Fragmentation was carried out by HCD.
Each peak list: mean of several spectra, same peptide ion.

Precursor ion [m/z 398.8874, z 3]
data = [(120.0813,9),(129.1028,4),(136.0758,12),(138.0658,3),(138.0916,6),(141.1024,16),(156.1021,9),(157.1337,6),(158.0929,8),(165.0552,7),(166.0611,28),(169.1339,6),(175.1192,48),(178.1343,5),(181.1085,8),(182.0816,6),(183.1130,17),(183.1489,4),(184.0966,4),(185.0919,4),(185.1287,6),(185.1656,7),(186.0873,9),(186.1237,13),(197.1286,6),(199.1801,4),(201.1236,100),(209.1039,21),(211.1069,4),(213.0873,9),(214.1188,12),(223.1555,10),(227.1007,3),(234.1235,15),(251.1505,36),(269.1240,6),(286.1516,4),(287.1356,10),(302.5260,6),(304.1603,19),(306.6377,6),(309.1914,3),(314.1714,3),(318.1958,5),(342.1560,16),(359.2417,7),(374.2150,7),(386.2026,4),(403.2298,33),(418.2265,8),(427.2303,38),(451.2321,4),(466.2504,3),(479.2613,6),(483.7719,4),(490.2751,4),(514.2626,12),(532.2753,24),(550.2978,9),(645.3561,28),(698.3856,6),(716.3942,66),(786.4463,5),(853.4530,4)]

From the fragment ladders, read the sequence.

For the precursor at m/z 398.8874 in charge state 3+, the neutral mass is 1193.640 Da.

For the y series, read from the C-terminus and start from water plus a proton (19.018):
y1 175.1192: +156.1014 = R
y2 304.1603: +129.0411 = E
y3 403.2298: +99.0695 = V
y4 532.2753: +129.0455 = E
y5 645.3561: +113.0808 = L/I
y6 716.3942: +71.0381 = A
y7 853.4530: +137.0588 = H
From the last y ion to the intact peptide (MH+): 341.19 = an unread stretch

b series, N-terminal residue first, counted from a proton (1.007):
b? 479.2613: +478.2540 = an unread stretch
b? 550.2978: +71.0365 = A

Combined: [gap 341.19]HALEVER. These steps give only the mass of each gap. I and L are not distinguished.

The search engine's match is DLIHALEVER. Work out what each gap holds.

Gap 341.19 -> DLI (341.195)
The peptide's calculated mass is 1193.640 Da.

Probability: 99%
Matched peaks:
ion	m/z
int. AL-CO	157.1337
y1-NH3	158.0929
y1	175.1192
int. HA-CO	181.1085
int. AL	185.1287
a2	201.1236
int. HA	209.1039
b2-H2O	211.1069
int. IH-CO	223.1555
int. IH	251.1505
y2-H2O	286.1516
y2-NH3	287.1356
y2	304.1603
int. ALE	314.1714
y3-NH3	386.2026
y3	403.2298
y7-H2O++	418.2265
y7++	427.2303
int. HALE	451.2321
b4	479.2613
y8++	483.7719
y4-H2O	514.2626
y4	532.2753
b5	550.2978
y5	645.3561
y6-H2O	698.3856
y6	716.3942
y7	853.4530